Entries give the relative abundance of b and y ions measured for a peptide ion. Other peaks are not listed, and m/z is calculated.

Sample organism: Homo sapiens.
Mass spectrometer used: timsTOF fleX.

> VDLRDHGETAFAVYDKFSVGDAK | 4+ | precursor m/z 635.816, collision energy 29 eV
> 922.438:100 <b8>
> 547.765:83 <b10(2+)>
> 576.299:73 <y6>
> 759.385:73 <y14(2+)>
> 368.690:67 <b6(2+)>
> 599.315:57 <b5>
> 809.909:51 <y15(2+)>
> 723.367:46 <y7>
> 723.867:45 <y13(2+)>
> 489.267:43 <y5>
> 1104.540:43 <b20(2+)>
> 706.352:42 <b13(2+)>
> 851.462:26 <y8>
> 1129.552:21 <y10>

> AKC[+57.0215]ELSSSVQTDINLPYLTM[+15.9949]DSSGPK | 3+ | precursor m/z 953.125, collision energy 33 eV
> 823.906:100 <b15(2+)>
> 606.284:83 <y11(2+)>
> 948.456:63 <y17(2+)>
> 838.361:39 <y8>
> 653.801:35 <b12(2+)>
> 767.364:35 <b14(2+)>
> 719.848:32 <y13(2+)>
> 1324.645:32 <y12>
> 662.826:28 <y12(2+)>
> 1061.030:27 <b19(2+)>
> 545.763:27 <b10(2+)>
> 1211.561:27 <y11>
> 475.251:26 <y5>
> 872.433:25 <b16(2+)>
> 1185.081:25 <y22(2+)>
> 953.964:24 <b17(2+)>
> 1114.509:23 <y10>
> 737.313:22 <y7>
> 1085.023:20 <y20(2+)>
> 962.461:20 <b9>
> 1010.506:20 <b18(2+)>
> 1191.567:19 <b11>
> 1419.678:18 <b13>
> 689.329:17 <b6>
> 1134.548:17 <b20(2+)>
> 1646.805:16 <b15>
> 590.278:14 <y6>
> 1128.539:14 <y21(2+)>
> 884.427:12 <y16(2+)>
> 602.297:11 <b5>
> 596.287:10 <b11(2+)>
> 710.343:9 <b13(2+)>
> 951.445:9 <y9>
> 1090.520:5 <b10>
> 1666.799:4 <y15>

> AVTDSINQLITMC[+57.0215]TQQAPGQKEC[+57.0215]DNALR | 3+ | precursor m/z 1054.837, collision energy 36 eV
> 938.425:100 <y16(2+)>
> 644.309:87 <y11(2+)>
> 587.304:73 <b6>
> 1447.692:56 <b13>
> 701.346:29 <b7>
> 1055.573:14 <b10>

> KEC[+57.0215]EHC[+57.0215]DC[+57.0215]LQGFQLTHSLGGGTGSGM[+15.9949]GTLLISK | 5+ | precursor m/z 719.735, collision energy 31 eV
> 560.186:100 <b8(2+)>
> 468.265:98 <y9(2+)>
> 439.754:64 <y8(2+)>
> 1079.577:59 <y11>
> 1122.485:59 <b18(2+)>
> 1208.017:59 <b21(2+)>
> 573.397:58 <y5>
> 782.802:57 <b12(2+)>
> 674.445:56 <y6>
> 903.374:55 <b14(2+)>
> 953.898:55 <b15(2+)>
> 731.466:54 <y7>
> 460.313:53 <y4>
> 347.229:51 <y3>
> 1417.529:47 <b11>
> 680.758:45 <b10(2+)>
> 709.268:42 <b11(2+)>
> 959.335:41 <b7>
> 935.523:33 <y9>
> 616.728:28 <b9(2+)>
> 1119.365:28 <b8>
> 511.781:27 <y10(2+)>
> 878.502:25 <y8>
> 684.277:23 <b5>
> 547.218:9 <b4>
> 1022.555:9 <y10>

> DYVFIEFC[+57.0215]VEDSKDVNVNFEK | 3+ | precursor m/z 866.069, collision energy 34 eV
> 378.166:100 <b3>
> 525.234:100 <b4>
> 980.935:92 <b16(2+)>
> 1110.020:92 <y18(2+)>
> 1092.568:88 <y9>
> 279.098:82 <b2>
> 1030.469:73 <b17(2+)>
> 979.944:68 <y16(2+)>
> 914.429:64 <b7>
> 1159.554:61 <y19(2+)>
> 750.378:58 <y6>
> 638.318:53 <b5>
> 964.473:52 <y8>
> 1225.547:36 <b20(2+)>
> 1036.486:32 <y17(2+)>

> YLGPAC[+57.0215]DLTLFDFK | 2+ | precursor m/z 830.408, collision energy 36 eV
> 1229.587:100 <y10>
> 1158.550:85 <y9>
> 669.361:69 <y5>
> 662.297:55 <b6>
> 556.277:42 <y4>
> 1326.640:33 <y11>
> 1104.539:16 <b10>

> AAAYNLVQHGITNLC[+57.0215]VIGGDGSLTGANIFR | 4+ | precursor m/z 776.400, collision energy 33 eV
> 778.421:100 <y7>
> 677.349:85 <b13(2+)>
> 677.373:82 <y6>
> 689.360:74 <y14(2+)>
> 1106.544:68 <b22(2+)>
> 604.309:65 <b6>
> 620.352:55 <y5>
> 549.314:44 <y4>
> 831.436:37 <b8>
> 1264.628:26 <y13>

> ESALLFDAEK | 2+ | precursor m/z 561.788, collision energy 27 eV
> 609.288:100 <y5>
> 722.372:58 <y6>
> 835.456:36 <y7>
> 401.203:33 <b4>
> 462.219:31 <y4>
> 906.493:25 <y8>
> 514.287:24 <b5>
> 847.420:24 <b8>
> 776.383:22 <b7>
> 993.525:18 <y9>
> 347.193:14 <y3>
> 288.119:13 <b3>

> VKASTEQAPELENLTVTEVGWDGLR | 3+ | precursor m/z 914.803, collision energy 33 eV
> 616.817:100 <y11(2+)>
> 906.473:92 <b17(2+)>
> 1049.039:89 <b20(2+)>
> 755.891:84 <b14(2+)>
> 855.949:79 <b16(2+)>
> 815.426:78 <b8>
> 970.994:69 <b18(2+)>
> 1020.528:67 <b19(2+)>
> 642.328:66 <b12(2+)>
> 703.352:65 <y6>
> 806.415:64 <b15(2+)>
> 460.251:61 <y4>
> 616.330:61 <b6>
> 673.359:60 <y12(2+)>
> 1032.511:58 <y9>
> 1131.579:54 <y10>
> 802.421:49 <y7>
> 487.287:48 <b5>
> 1397.691:40 <b13>
> 646.331:38 <y5>
> 345.224:36 <y3>
> 1064.039:34 <y19(2+)>
> 1154.605:34 <b11>
> 931.463:27 <y8>
> 1232.627:13 <y11>
> 964.492:11 <y17(2+)>
> 1284.645:10 <b24(2+)>
> 1345.711:10 <y12>

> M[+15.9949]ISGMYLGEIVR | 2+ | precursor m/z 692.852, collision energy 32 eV
> 261.127:100 <b2>
> 812.368:91 <b7>
> 573.336:86 <y5>
> 686.420:78 <y6>
> 348.159:72 <b3>
> 1037.545:64 <y9>
> 536.221:62 <b5>
> 849.483:59 <y7>
> 1124.577:19 <y10>
> 980.523:17 <y8>
> 1237.661:17 <y11>

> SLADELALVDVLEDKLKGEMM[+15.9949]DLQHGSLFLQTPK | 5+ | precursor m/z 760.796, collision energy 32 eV
> 742.399:100 <y13(2+)>
> 473.272:97 <y4>
> 806.427:92 <b15(2+)>
> 629.314:81 <b6>
> 564.314:79 <y10(2+)>
> 974.469:79 <y17(2+)>
> 516.230:73 <b5>
> 1038.516:61 <y18(2+)>
> 387.187:60 <b4>
> 700.351:59 <b7>
> 733.424:44 <y6>
> 345.213:42 <y3>
> 990.562:35 <y9>
> 846.508:22 <y7>
> 912.504:12 <b9>

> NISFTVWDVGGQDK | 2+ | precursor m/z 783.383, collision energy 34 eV
> 904.416:100 <y8>
> 1104.532:73 <y10>
> 662.351:33 <b6>
> 504.241:31 <y5>
> 1003.484:29 <y9>
> 603.310:25 <y6>
> 848.430:23 <b7>
> 563.282:21 <b5>
> 718.337:14 <y7>
> 1338.632:12 <y12>
> 447.220:11 <y4>
> 1251.600:11 <y11>
> 462.235:11 <b4>
> 228.134:10 <b2>
> 963.457:8 <b8>
> 315.166:7 <b3>
> 1062.526:5 <b9>
> 390.198:4 <y3>
> 1119.547:4 <b10>
> 1304.627:4 <b12>
> 1176.568:2 <b11>
> 1419.654:2 <b13>

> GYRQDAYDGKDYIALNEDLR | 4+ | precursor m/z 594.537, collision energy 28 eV
> 646.315:100 <y5>
> 485.207:52 <b8(2+)>
> 759.400:52 <y6>
> 773.352:47 <b13(2+)>
> 532.273:43 <y4>
> 808.871:39 <b14(2+)>
> 716.810:38 <b12(2+)>
> 854.379:34 <b7>
> 577.765:31 <b10(2+)>
> 865.413:29 <b15(2+)>
> 691.316:27 <b6>
> 830.437:27 <y7>
> 1026.428:27 <b9>
> 1154.522:27 <b10>
> 288.203:27 <y2>
> 403.230:27 <y3>
> 842.912:27 <y14(2+)>
> 878.431:26 <y15(2+)>
> 1044.469:26 <b18(2+)>
> 943.521:25 <y8>
> 969.406:25 <b8>
> 761.381:23 <y13(2+)>
> 620.279:23 <b5>
> 1221.611:20 <y10>
> 635.278:20 <b11(2+)>
> 922.434:15 <b16(2+)>